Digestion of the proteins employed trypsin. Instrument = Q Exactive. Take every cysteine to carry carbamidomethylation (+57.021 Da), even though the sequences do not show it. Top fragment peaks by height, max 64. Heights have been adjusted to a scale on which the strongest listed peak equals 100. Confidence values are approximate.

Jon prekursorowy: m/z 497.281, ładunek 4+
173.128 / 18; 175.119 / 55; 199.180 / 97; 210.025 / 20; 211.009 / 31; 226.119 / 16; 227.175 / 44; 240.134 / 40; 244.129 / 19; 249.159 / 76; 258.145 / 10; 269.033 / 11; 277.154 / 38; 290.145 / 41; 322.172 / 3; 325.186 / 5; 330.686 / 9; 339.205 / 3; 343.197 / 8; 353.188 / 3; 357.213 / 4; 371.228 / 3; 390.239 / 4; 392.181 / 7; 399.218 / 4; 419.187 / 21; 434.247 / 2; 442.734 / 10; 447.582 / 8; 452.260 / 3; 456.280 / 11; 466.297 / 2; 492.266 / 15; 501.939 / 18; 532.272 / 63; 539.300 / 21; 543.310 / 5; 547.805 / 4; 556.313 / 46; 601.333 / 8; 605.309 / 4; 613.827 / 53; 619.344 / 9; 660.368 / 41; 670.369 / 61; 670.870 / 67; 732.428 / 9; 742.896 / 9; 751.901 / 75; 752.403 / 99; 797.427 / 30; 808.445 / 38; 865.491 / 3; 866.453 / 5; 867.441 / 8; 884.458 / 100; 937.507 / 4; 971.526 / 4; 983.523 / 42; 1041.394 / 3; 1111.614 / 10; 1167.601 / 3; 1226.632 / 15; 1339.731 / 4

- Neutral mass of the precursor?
  Taking the proton mass 1.00728 off the m/z and then multiplying by 4 gives 1985.095 Da.

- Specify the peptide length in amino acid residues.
  Its length is 17 residues.

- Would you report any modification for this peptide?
  No modification to report.

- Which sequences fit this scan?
  GSLILYLDKVSHKLEDR, probability 99%

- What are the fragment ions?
  y1: 175.119
LI-CO internal: 199.180
LI internal: 227.175
b3-H2O: 240.134
DK internal: 244.129
LY-CO internal: 249.159
b3: 258.145
LY internal: 277.154
y2: 290.145
y5-NH3++: 322.172
y5++: 330.686
DKV internal: 343.197
LDK internal: 357.213
b4: 371.228
ILY internal: 390.239
YLD internal: 392.181
y6++: 399.218
y3: 419.187
y7++: 442.734
KVSH internal: 452.260
LDKV internal: 456.280
b5-H2O: 466.297
y8++: 492.266
y4: 532.272
y13+++: 539.300
b10-NH3++: 543.310
y9-NH3++: 547.805
y9++: 556.313
y10-NH3++: 605.309
y10++: 613.827
y5: 660.368
y11++: 670.369
y11++ isotope: 670.870
y12-H2O++: 742.896
y12++: 751.901
y12++ isotope: 752.403
y6: 797.427
y13++: 808.445
y7-H2O: 866.453
y7: 884.458
y8: 983.523
y9: 1111.614
y11: 1339.731

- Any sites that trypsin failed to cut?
  Number missed: 2, directly after K9 and K13.

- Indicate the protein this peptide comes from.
  Complement C3 (LOC106595495, A0A1S3QRL5), residues 1442 to 1458; it is shared, with other genes numbering 3.

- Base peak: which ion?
  The ion y7 accounts for m/z 884.458: the last 7 residues (SHKLEDR), charge 1+.